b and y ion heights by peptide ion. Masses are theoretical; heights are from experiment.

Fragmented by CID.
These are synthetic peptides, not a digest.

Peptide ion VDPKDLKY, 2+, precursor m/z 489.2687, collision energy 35
182.081   0.050 "y1"
215.103   0.070 "b2"
310.176   0.020 "y2"
382.221   1.000 "y6 2+"
398.732   0.030 "b7 2+"
423.260   0.120 "y3"
439.735   0.030 "y7 2+"
440.250   0.010 "b4"
538.287   0.020 "y4"
555.277   0.110 "b5"
666.382   0.020 "y5"
668.361   0.030 "b6"
763.435   0.180 "y6"
796.456   0.030 "b7"

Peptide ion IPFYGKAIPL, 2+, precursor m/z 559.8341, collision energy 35
211.144   0.040 "b2"
229.155   0.550 "y2"
342.239   0.010 "y3"
358.213   0.030 "b3"
445.760   0.010 "b8 2+"
454.766   0.070 "y8 2+"
494.287   0.090 "b9 2+"
503.292   1.000 "y9 2+"
521.276   0.030 "b4"
541.371   0.010 "y5"
598.392   0.130 "y6"
706.392   0.020 "b6"
761.456   0.140 "y7"
777.429   0.180 "b7"
890.513   0.750 "b8"
908.524   0.190 "y8"
1005.577   0.040 "y9"

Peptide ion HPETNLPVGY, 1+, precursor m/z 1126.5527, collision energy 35
435.224   0.570 "y4"
465.209   0.020 "b4"
548.308   0.080 "y5"
579.252   0.050 "b5"
662.351   0.010 "y6"
692.336   1.000 "b6"
763.398   0.170 "y7"
888.457   0.240 "b8"
892.441   0.340 "y8"
945.479   0.320 "b9"
989.494   0.780 "y9"

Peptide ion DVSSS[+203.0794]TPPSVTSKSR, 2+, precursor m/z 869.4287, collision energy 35
262.151   0.010 "y2"
302.135   0.010 "b3"
389.167   0.020 "b4"
390.246   0.020 "y3"
477.278   0.040 "y4"
479.769   0.140 "y9 2+"
530.293   0.030 "y10 2+"
578.326   0.110 "y5"
675.349   0.010 "y11 2+"
677.394   0.030 "y6"
718.865   0.020 "y12 2+"
762.381   0.110 "y13 2+"
764.426   0.020 "y7"
780.326   0.010 "b6"
811.915   0.230 "y14 2+"
861.479   0.070 "y8"
958.532   1.000 "y9"
1059.579   0.180 "y10"

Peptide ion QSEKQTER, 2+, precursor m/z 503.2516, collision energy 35
175.119   0.900 "y1"
216.098   0.100 "b2"
304.162   0.350 "y2"
331.185   0.900 "y5 2+"
345.140   0.200 "b3"
395.706   0.200 "y6 2+"
405.209   0.950 "y3"
439.222   0.600 "y7 2+"
473.235   0.550 "b4"
533.268   1.000 "y4"
661.363   0.850 "y5"
702.342   0.950 "b6"
790.405   0.400 "y6"
831.384   0.450 "b7"
877.437   0.050 "y7"

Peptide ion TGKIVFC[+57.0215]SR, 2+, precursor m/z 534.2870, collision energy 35
175.119   0.020 "y1"
262.151   0.030 "y2"
287.171   0.200 "b3"
391.205   0.020 "y6 2+"
400.255   0.480 "b4"
422.182   0.090 "y3"
447.231   0.030 "b8 2+"
455.252   0.260 "y7 2+"
483.763   0.090 "y8 2+"
499.324   0.280 "b5"
569.250   0.440 "y4"
646.392   0.060 "b6"
668.318   1.000 "y5"
781.403   0.620 "y6"
806.423   0.050 "b7"
893.455   0.030 "b8"
909.497   0.060 "y7"

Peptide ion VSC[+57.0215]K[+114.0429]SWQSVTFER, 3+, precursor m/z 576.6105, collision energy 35
175.119   0.020 "y1"
187.108   0.060 "b2"
276.642   0.020 "y4 2+"
295.142   0.020 "b4 2+"
304.162   0.060 "y2"
326.177   0.020 "y5 2+"
338.658   0.010 "b5 2+"
347.138   0.030 "b3"
369.693   0.030 "y6 2+"
431.697   0.140 "b6 2+"
433.722   0.080 "y7 2+"
451.230   0.270 "y3"
495.727   0.400 "b7 2+"
526.762   0.100 "y8 2+"
539.243   0.250 "b8 2+"
552.278   1.000 "y4"
570.278   0.030 "y9 2+"
588.777   0.060 "b9 2+"
589.276   0.160 "b4"
639.301   0.120 "b10 2+"
651.346   0.260 "y5"
676.308   0.110 "b5"
691.347   0.130 "y10 2+"
712.835   0.020 "b11 2+"
738.378   0.710 "y6"
771.362   0.450 "y11 2+"
777.356   0.040 "b12 2+"
814.878   0.120 "y12 2+"
862.388   0.130 "b6"
866.437   0.140 "y7"
990.446   0.040 "b7"
1077.478   0.020 "b8"

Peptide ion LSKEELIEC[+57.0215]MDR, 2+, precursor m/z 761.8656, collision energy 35
290.146   0.080 "y2"
329.218   0.067 "b3"
350.697   0.027 "b6 2+"
407.239   0.053 "b7 2+"
412.175   0.027 "y6 2+"
421.186   0.093 "y3"
458.261   0.240 "b4"
468.717   0.333 "y7 2+"
471.761   0.053 "b8 2+"
533.239   0.053 "y8 2+"
551.776   0.053 "b9 2+"
581.217   0.586 "y4"
587.304   0.200 "b5"
597.760   0.293 "y9 2+"
617.296   0.053 "b10 2+"
661.808   0.880 "y10 2+"
700.388   0.586 "b6"
705.324   0.467 "y11 2+"
710.260   1.000 "y5"
813.472   0.347 "b7"
823.344   0.533 "y6"
936.428   0.547 "y7"
942.514   0.213 "b8"
1065.470   0.586 "y8"
1102.545   0.107 "b9"
1194.513   0.613 "y9"
1233.585   0.027 "b10"
1348.612   0.187 "b11"

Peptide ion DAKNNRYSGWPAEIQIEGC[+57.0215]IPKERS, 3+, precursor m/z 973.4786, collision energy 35
365.216   0.049 "y6 2+"
391.194   0.037 "y3"
429.209   0.025 "b4"
445.232   0.025 "y7 2+"
473.742   0.074 "y8 2+"
503.739   0.037 "b9 2+"
519.289   0.037 "y4"
538.264   0.062 "y9 2+"
543.252   0.025 "b5"
594.806   0.074 "y10 2+"
596.778   0.049 "b10 2+"
616.341   0.839 "y5"
645.305   0.062 "b11 2+"
658.835   0.049 "y11 2+"
680.823   0.062 "b12 2+"
699.353   0.074 "b6"
715.377   0.099 "y12 2+"
729.425   0.235 "y6"
745.345   0.210 "b13 2+"
779.898   0.086 "y13 2+"
801.887   0.148 "b14 2+"
815.417   0.062 "y14 2+"
862.417   0.136 "b7"
863.943   0.531 "y15 2+"
865.916   0.432 "b15 2+"
889.456   0.222 "y7"
922.458   0.296 "b16 2+"
946.477   1.000 "y8"
949.449   0.123 "b8"
956.983   0.198 "y16 2+"
985.494   0.062 "y17 2+"
986.979   0.111 "b17 2+"
1006.470   0.111 "b9"
1015.490   0.111 "b18 2+"
1029.010   0.037 "y18 2+"
1075.520   0.815 "y9"
1095.505   0.173 "b19 2+"
1110.541   0.086 "y19 2+"
1152.047   0.395 "b20 2+"
1188.604   0.568 "y10"
1192.549   0.766 "b10"
1200.574   0.037 "b21 2+"
1245.613   0.049 "y21 2+"
1264.621   0.049 "b22 2+"
1289.602   0.049 "b11"
1302.635   0.099 "y22 2+"
1316.663   0.346 "y11"
1329.142   0.062 "b23 2+"
1360.639   0.062 "b12"
1366.682   0.012 "y23 2+"
1402.201   0.012 "y24 2+"
1407.193   0.012 "b24 2+"
1429.747   0.161 "y12"
1489.682   0.123 "b13"
1558.789   0.049 "y13"
1602.766   0.086 "b14"
1629.827   0.025 "y14"
1726.879   0.049 "y15"
1730.824   0.025 "b15"
1843.909   0.012 "b16"
1972.951   0.025 "b17"

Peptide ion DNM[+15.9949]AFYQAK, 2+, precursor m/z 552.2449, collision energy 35
218.150   0.130 "y2"
230.077   0.160 "b2"
255.140   0.010 "y4 2+"
328.674   0.090 "y5 2+"
346.208   0.200 "y3"
377.113   0.470 "b3"
437.710   0.690 "y7 2+"
448.150   0.320 "b4"
494.731   0.410 "y8 2+"
509.272   1.000 "y4"
595.218   0.320 "b5"
656.340   0.710 "y5"
727.377   0.850 "y6"
758.281   0.150 "b6"
874.413   0.300 "y7"
886.340   0.120 "b7"
957.377   0.170 "b8"
988.456   0.020 "y8"

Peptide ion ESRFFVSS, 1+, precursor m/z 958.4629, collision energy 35
292.150   0.010 "y3"
373.183   0.040 "b3"
439.219   0.070 "y4"
520.251   0.010 "b4"
667.320   0.050 "b5"
742.388   0.230 "y6"
766.388   0.080 "b6"
829.420   0.010 "y7"
853.420   1.000 "b7"

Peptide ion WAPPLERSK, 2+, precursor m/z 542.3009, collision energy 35
258.124   0.030 "b2"
365.216   0.020 "y6 2+"
413.743   1.000 "y7 2+"
449.261   0.020 "y8 2+"
729.425   0.040 "y6"
826.478   0.120 "y7"